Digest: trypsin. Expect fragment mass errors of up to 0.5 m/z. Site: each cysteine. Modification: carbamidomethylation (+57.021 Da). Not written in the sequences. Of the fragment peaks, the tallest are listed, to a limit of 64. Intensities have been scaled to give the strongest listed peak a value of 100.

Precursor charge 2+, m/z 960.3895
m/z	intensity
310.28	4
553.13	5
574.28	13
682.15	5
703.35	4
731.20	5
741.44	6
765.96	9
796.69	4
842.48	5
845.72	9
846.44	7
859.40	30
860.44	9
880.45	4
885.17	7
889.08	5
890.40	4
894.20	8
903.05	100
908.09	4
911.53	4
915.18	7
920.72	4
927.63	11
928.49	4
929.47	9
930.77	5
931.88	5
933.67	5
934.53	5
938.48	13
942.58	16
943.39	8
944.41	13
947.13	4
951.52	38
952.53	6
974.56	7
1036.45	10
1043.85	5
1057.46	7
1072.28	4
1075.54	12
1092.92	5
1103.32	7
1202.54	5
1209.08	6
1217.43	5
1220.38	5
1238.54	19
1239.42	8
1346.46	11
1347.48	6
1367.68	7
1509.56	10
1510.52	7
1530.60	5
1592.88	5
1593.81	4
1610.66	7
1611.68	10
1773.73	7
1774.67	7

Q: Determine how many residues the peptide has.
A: It has 14 residues.

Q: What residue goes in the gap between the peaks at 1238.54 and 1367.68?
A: Here the gap is 129.14, a match for glutamate (E) with its residue mass of 129.04.

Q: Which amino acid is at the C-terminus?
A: Lysine (K).

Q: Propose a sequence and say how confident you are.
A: DNCYEYTDREYTYK [0.99]

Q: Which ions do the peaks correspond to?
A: 310.28 y(2); 553.13 b(4); 574.28 y(4); 682.15 b(5); 703.35 y(5); 765.96 y(11)^2; 842.48 y(6)-NH3; 845.72 y(12)^2; 859.40 y(6); 860.44 y(6) 13C; 903.05 y(13)^2; 951.52 parent-H2O^2; 974.56 y(7); 1057.46 y(8)-H2O; 1075.54 y(8); 1217.43 b(9); 1238.54 y(9); 1239.42 y(9) 13C; 1346.46 b(10); 1347.48 b(10) 13C; 1367.68 y(10); 1509.56 b(11); 1510.52 b(11) 13C; 1530.60 y(11); 1610.66 b(12); 1773.73 b(13); 1774.67 b(13) 13C

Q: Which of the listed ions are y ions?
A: y2, y4, y5, y6, y7, y8, y9, y10, y11, y12 and y13.